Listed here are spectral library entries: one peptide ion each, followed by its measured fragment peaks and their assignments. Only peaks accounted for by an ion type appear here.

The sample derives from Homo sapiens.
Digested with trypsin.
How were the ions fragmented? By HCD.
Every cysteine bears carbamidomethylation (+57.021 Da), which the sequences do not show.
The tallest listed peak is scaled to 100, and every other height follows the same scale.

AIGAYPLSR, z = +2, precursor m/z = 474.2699
763.410	100 [y7]
136.076	92 [imm(Y)]
157.133	78 [a2]
472.286	24 [y4]
185.129	18 [b2]
635.354	17 [y5]
175.119	17 [y1]
242.150	15 [b3]
455.265	8 [y4-NH3]
706.384	5 [y6]
236.648	4 [y4^2]
112.087	4 [imm(R-NH3)]
Certainty: 0.99